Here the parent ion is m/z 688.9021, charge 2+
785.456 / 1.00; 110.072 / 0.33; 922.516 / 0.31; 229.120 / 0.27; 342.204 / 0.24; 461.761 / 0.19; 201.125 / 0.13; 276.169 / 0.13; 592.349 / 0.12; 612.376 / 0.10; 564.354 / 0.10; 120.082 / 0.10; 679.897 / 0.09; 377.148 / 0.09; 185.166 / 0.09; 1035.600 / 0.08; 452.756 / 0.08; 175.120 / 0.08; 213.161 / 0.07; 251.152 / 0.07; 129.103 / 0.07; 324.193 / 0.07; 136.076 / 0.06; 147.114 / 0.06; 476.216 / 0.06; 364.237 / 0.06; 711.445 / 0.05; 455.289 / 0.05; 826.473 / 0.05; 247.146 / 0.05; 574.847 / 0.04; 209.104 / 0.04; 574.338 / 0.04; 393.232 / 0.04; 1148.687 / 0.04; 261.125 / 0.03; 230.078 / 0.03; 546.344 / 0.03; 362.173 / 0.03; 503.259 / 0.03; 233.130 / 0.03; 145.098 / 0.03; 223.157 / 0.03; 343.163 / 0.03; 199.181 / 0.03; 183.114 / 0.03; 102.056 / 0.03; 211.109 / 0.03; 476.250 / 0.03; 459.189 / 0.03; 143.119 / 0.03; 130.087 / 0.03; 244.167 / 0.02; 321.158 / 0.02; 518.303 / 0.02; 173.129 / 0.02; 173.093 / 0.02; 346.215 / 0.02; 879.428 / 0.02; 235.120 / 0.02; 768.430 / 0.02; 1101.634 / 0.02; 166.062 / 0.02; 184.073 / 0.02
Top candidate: EVLLHPLVAETR
Probability correct: 0.99
PTMs: none; Calculated monoisotopic mass: 1375.7823 Da; Explained intensity: 75%; Bonds covered: 7 of 11; From protein: V-set and immunoglobulin domain-containing protein 10-like (VSIG10L, Q86VR7); Organism: Homo sapiens
Matched peaks: y1 at 175.120; y2 at 276.169; y4 at 476.250; y7 at 785.456; y7^2 at 393.232; y8 at 922.516; y8^2 at 461.761; y9 at 1035.600; y9^2 at 518.303; y10 at 1148.687; y10^2 at 574.847; b2 at 229.120; b3 at 342.204; b4 at 455.289; b5 at 592.349; b10 at 1101.634; y7-NH3 at 768.430; y8-H2O^2 at 452.756; b2-H2O at 211.109; b3-H2O at 324.193; b5-H2O at 574.338; a1 at 102.056; a2 at 201.125; a5 at 564.354; p-H2O^2 at 679.897; VL-CO internal at 185.166; VL internal at 213.161; LH-CO internal at 223.157; HP internal at 235.120; LH internal at 251.152; LLH internal at 364.237; imm. H at 110.072

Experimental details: Organism: Homo sapiens. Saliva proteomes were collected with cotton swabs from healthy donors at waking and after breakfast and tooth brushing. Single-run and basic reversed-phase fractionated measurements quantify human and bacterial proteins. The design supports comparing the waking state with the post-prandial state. Sample details: material: saliva; clinical group: healthy. Cleavage enzyme: trypsin. Method used for fragmentation: HCD.